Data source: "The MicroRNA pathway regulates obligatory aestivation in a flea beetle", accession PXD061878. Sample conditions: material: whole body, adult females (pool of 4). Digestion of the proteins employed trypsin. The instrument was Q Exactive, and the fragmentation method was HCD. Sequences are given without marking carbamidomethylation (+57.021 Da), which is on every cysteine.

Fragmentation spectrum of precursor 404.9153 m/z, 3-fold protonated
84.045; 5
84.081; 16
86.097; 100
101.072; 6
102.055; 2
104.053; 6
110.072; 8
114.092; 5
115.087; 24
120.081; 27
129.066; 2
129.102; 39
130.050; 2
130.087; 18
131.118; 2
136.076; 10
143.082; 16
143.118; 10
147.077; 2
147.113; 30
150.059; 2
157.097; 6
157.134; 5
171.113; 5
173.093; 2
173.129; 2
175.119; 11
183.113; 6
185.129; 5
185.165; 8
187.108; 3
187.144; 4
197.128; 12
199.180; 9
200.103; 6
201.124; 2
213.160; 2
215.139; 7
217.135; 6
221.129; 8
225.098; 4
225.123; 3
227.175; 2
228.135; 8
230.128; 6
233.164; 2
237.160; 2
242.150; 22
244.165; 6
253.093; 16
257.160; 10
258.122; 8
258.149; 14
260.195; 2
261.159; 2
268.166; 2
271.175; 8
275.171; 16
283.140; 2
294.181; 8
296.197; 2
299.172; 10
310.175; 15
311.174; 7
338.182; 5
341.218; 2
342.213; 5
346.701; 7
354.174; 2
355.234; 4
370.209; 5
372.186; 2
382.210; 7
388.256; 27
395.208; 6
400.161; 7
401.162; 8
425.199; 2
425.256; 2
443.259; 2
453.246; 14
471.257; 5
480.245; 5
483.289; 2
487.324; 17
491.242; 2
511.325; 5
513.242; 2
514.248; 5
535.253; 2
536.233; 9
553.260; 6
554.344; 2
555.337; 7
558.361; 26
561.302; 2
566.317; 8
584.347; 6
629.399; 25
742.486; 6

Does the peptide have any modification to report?
None to report.

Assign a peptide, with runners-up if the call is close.
AAGVATLAAVIQK (0.99)

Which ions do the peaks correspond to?
84.045 imm. Q-NH3
84.081 imm. K-NH3
86.097 imm. L/I
101.072 imm. Q
115.087 a2
129.066 internal AG
129.102 y1-H2O
130.087 y1-NH3
143.082 b2
143.118 internal VA-CO
147.113 y1
157.097 internal GV
157.134 internal LA-CO
171.113 internal VA
173.093 internal AT
185.129 internal LA
185.165 internal VI-CO
187.144 internal TL-CO
197.128 internal TL-H2O
200.103 b3
213.160 internal VI
215.139 internal TL
228.135 internal AGV
242.150 internal IQ
244.165 y4 2+
257.160 y2-H2O
258.149 y2-NH3
271.175 a4
275.171 y2
299.172 b4
341.218 internal VIQ
342.213 a5
355.234 internal LAAV
370.209 b5
388.256 y3
443.259 a6
453.246 b6-H2O
471.257 b6
487.324 y4
558.361 y5
629.399 y6
742.486 y7

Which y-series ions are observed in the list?
y1, y2, y3, y4, y5, y6 and y7.